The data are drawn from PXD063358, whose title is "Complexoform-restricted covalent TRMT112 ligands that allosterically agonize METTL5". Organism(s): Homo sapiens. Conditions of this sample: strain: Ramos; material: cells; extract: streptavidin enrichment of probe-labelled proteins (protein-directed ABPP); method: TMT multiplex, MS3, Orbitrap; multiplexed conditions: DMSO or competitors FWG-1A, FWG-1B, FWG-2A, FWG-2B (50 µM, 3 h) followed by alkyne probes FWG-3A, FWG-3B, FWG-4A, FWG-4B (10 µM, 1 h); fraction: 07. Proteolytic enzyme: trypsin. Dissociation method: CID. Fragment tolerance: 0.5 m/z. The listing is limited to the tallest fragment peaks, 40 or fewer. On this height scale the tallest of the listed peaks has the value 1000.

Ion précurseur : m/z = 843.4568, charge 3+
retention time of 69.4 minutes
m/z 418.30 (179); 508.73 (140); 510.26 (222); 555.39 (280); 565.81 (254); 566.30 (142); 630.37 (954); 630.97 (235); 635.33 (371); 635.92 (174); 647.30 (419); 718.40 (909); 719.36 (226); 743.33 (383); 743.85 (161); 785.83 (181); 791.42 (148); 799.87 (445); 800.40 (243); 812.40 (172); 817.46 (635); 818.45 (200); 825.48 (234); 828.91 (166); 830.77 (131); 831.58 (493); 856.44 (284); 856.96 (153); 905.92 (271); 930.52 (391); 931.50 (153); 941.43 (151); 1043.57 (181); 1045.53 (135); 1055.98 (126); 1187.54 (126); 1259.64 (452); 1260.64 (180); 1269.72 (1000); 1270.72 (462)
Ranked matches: {"(tmtpro)-IHYIGQNEPELLVAHAYTR": "99%"}
Modifications: a TMTpro tag on the N-terminus
Monoisotopic mass: 2527.3508 Da
Mass error: -0.9 ppm
Explained intensity: 82%
Bonds covered: 12 of 18
Observed mass: 2527.349 Da
Order not shown by the fragments: Y3-I4, G5-Q6, P9-E10, V13-A14, Y17-R19
Peak annotations:
| m/z | ion |
|---|---|
| 418.30 | b1 |
| 508.73 | b6++ |
| 510.26 | y4 |
| 555.39 | b2 |
| 565.81 | b7++ |
| 630.37 | b8++ |
| 635.33 | y11++ |
| 647.30 | y5 |
| 718.40 | y6 or b3 |
| 743.33 | b10++ |
| 791.42 | b11-NH3++ or b11-H2O++ |
| 799.87 | b11++ |
| 812.40 | y14-NH3++ or y14-H2O++ |
| 817.46 | y7 |
| 818.45 | y7 isotope |
| 831.58 | b4 |
| 856.44 | b12++ |
| 905.92 | y16++ or b13++ |
| 930.52 | y8 |
| 931.50 | y8 isotope |
| 941.43 | b14++ |
| 1043.57 | y9 |
| 1045.53 | b16++ |
| 1055.98 | y18++ |
| 1259.64 | b8 |
| 1260.64 | b8 isotope |
| 1269.72 | y11 |
| 1270.72 | y11 isotope |